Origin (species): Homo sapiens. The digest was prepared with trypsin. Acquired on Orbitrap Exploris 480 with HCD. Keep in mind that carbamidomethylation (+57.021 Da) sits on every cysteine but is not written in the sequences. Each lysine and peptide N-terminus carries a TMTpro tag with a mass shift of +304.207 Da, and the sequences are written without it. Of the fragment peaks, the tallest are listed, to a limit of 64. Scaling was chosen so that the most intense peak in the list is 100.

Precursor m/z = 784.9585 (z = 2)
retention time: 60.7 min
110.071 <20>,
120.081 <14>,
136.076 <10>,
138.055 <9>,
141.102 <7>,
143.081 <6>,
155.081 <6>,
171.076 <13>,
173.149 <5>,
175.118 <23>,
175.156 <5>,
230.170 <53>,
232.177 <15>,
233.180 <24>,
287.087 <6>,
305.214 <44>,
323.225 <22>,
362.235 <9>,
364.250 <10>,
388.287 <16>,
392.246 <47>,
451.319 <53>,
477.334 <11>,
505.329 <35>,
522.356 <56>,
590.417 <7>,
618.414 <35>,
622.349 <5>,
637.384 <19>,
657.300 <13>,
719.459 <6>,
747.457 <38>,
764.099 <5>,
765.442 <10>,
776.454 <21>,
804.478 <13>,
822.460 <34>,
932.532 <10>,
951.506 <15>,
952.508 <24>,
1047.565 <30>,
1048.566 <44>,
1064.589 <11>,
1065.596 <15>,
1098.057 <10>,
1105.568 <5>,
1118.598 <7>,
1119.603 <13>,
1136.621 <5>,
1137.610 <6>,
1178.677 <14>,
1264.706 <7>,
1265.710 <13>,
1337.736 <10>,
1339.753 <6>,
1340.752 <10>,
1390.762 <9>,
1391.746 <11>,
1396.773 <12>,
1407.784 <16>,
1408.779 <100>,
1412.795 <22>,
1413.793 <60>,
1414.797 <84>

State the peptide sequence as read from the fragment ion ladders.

Given a precursor m/z of 784.9585 and a charge of 2+, the neutral mass equals 1567.902 Da.

y-ion series, C-terminus onward, starting at 19.018 (water plus a proton):
y1 451.319: +432.301 = K(+304.21)
y2 522.356: +71.037 = A
y3 637.384: +115.028 = D
y4 765.442: +128.058 = Q
y5 822.460: +57.018 = G
y6 951.506: +129.046 = E
y7 1064.589: +113.083 = L/I
Step from the last y ion to MH+: 504.32 = a gap, perhaps L/I + S, or T + V, after taking off the terminal +304.21

The b ladder begins at 1.007 (a proton) and is read from the N-terminus:
b1 392.246: +391.239 = S with the terminal +304.21
b2 505.329: +113.083 = L/I
b3 618.414: +113.085 = L/I
b4 747.457: +129.043 = E
b5 804.478: +57.021 = G
b6 932.532: +128.054 = Q
b7 1047.565: +115.033 = D
b8 1118.598: +71.033 = A
From the last b ion to the whole peptide (MH+, less water): 432.30 = K(+304.21)

The spectrum matches SLLEGQDAK, whose calculated mass is 1567.907 Da. The masses do not tell L from I, so that choice is not read from the ladders.

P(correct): 0.99
Explained peaks: 522.356 = y2, 451.319 = y1, 392.246 = b1, 305.214 = cleaved tag, 747.457 = b4, 505.329 = b2, 618.414 = b3, 822.460 = y5, 1047.565 = b7, 776.454 = precursor-NH3++, 637.384 = y3, 951.506 = y6, 804.478 = b5, 477.334 = a2, 1064.589 = y7, 364.250 = a1, 932.532 = b6, 765.442 = y4, 590.417 = a3, 1118.598 = b8, 719.459 = a4